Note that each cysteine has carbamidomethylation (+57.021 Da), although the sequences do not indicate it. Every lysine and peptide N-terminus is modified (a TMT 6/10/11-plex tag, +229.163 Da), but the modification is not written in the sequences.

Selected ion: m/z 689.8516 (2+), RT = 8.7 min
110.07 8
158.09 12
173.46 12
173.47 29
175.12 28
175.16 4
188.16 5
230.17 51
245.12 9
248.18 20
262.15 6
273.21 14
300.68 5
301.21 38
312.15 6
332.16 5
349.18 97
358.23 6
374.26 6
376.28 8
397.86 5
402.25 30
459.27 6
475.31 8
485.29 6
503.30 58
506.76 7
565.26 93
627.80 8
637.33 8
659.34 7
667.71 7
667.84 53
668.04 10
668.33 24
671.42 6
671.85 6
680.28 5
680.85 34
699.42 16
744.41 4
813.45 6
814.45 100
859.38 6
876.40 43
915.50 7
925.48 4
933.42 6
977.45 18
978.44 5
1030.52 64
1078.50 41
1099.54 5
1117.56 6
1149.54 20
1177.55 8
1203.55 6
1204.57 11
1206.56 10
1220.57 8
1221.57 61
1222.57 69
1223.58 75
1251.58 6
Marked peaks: y1 +R at 175.12, y2 +S at 262.15, y3 +S at 349.18, y5 +TD at 565.26, y6 +D at 680.28, y8 +PV at 876.40, y9 +T at 977.45, y10 +T at 1078.50, b1 +A at 301.21, b2 +T at 402.25, b3 +T at 503.30, b5 +PV at 699.42, b6 +D at 814.45, b7 +T at 915.50, b8 +D at 1030.52, b9 +S at 1117.56, y1-NH3 at 158.09, y2-NH3 at 245.12, y3-NH3 at 332.16, y8-NH3 at 859.38, b3-H2O at 485.29, b9-H2O at 1099.54, a1 at 273.21, a2 at 374.26, a3 at 475.31, a5 at 671.42, p-H2O++ at 680.85, internal-PVD at 312.15, whole tag at 230.17
First choice: ATTPVDTDSSR (almost certain, 99%)
Modified residues: only the fixed ones
Chemical formula: C53[13C]4H96N15[15N]O23
Theoretical neutral mass: 1377.6939 Da
Share of listed intensity explained: 60%
Backbone bonds with an ion: 9 of 10
From protein: SWM histone demethylase complex-like protein (CTHT_0057750, G0SCM4)
Location: 174-184
Species: Chaetomium thermophilum
Order not fixed by the main ion series: P4-V5

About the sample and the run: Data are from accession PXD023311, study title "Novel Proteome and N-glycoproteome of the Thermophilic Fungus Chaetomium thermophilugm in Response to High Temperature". The sample is from Thermochaetoides thermophila. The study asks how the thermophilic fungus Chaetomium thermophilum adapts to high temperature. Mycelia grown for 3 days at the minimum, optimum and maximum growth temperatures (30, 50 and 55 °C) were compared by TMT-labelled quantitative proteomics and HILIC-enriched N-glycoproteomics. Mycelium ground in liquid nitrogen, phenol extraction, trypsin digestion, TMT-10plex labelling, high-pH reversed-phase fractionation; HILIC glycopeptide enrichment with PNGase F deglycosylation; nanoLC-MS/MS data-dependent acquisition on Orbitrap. Sample conditions: strain: CGMCC 3.17990; material: mycelium; medium: CCM medium; time: 3 days growth; temperature: 30, 50 and 55 °C mixed in one TMT set; fraction: 3. Cleavage enzyme: trypsin. Data were collected with HCD fragmentation on Q Exactive Plus.